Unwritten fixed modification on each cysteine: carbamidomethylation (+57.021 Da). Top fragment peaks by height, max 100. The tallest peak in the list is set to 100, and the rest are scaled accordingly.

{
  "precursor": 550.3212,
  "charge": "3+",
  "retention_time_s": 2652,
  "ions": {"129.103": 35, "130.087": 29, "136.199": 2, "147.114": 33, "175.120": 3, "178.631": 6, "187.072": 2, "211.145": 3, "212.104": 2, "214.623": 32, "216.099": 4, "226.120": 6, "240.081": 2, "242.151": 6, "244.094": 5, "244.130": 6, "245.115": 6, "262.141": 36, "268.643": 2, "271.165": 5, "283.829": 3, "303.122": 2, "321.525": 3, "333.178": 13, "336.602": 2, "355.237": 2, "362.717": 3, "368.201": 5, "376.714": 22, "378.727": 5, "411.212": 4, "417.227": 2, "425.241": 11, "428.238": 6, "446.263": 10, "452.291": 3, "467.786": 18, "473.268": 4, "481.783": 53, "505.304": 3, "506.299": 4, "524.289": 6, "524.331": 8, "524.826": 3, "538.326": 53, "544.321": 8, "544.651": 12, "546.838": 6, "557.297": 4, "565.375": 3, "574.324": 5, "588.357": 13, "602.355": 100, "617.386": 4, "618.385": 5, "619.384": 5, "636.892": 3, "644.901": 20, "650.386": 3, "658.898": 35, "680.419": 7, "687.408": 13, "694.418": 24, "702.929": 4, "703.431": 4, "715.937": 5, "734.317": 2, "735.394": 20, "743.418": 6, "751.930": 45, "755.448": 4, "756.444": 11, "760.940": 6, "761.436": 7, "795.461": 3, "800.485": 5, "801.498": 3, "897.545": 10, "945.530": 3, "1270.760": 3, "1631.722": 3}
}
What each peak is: y1+ = 147.114, y2+ = 262.141, y3+ = 333.178, y4+ = 446.263, y5+ = 574.324, y6+ = 687.408, y7+ = 800.485, y8+ = 897.545, y9++ = 506.299, b3+ = 428.238, b3++ = 214.623, b4++ = 271.165, b6++ = 376.714, b7++ = 425.241, b8++ = 481.783, b9++ = 538.326, b10++ = 602.355, b11++ = 658.898, b12++ = 694.418, b13++ = 751.930, y1-H2O+ = 129.103, y1-NH3+ = 130.087, y2-H2O+ = 244.130, y2-NH3+ = 245.115, y5-NH3+ = 557.297, b3-NH3+ = 411.212, b6-NH3+ = 735.394, b6-NH3++ = 368.201, b8-NH3+ = 945.530, b8-NH3++ = 473.268, b11-NH3++ = 650.386, b13-NH3++ = 743.418, p-H2O+++ = 544.321, p-NH3+++ = 544.651, internal AD = 187.072, internal LP = 211.145, internal PN = 212.104, internal IQ = 242.151, internal LIQ = 355.237, internal PLIQ = 452.291, internal PLIQL = 565.375
Top candidate: RRDLPNPLIQLADK
Assignment confidence: 0.99
Mods: none; Chemical formula: C72H125N23O21; Backbone bonds with an ion: 11 of 13; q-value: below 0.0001; Measured neutral mass: 1647.942 Da; Order not fixed by the main ion series: R1-D3

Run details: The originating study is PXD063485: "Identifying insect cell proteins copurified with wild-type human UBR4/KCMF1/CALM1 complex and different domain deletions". Biological source: Trichoplusia ni. Sample details: strain: High Five cells; material: purified recombinant human UBR4/KCMF1/CALM1 complex with copurified insect proteins; extract: HisTrap affinity and size-exclusion purification. Protein digestion was performed with trypsin. Measured on Orbitrap Exploris 480 (HCD).